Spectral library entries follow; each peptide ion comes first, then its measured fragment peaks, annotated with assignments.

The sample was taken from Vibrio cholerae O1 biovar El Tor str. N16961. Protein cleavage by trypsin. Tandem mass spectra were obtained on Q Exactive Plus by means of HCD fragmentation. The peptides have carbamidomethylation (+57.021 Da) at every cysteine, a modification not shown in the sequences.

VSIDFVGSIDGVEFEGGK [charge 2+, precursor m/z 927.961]
110.071 12
120.080 53 Imm-F
129.102 30 y1-H2O
136.075 27
159.090 19
175.118 11
183.148 24
187.107 17 b2
189.085 16
191.101 16
201.123 21
211.143 32
221.127 18
229.117 12
249.121 14
261.155 14 y3
263.100 17
272.171 26
282.179 17 b3-H2O
316.147 19 int(SID)
330.167 12
332.158 18
340.185 55
362.168 12 int(DFV)
376.185 11 int(IDF)
409.203 13
415.216 14 b4
427.217 24
431.188 14
443.194 11
463.214 14 int(SIDF)
510.252 15
532.273 12
534.288 10
537.268 20 y5
544.270 14 b5-H2O
560.270 13 y11-H2O++
562.270 13
581.289 16
588.305 11
599.303 11
617.311 95
643.303 21
661.318 23
666.305 22 y6
679.321 11
716.376 32
801.415 12
810.364 11
822.397 34 y8
873.397 14
891.426 23
892.418 12
909.432 17
937.426 33 y9
938.446 18
1050.502 16 y10
1121.504 12
1137.520 15
1194.558 100 y12
1293.625 32 y13
1294.611 13
1440.665 14
1555.686 12
ID confidence: very high, 99%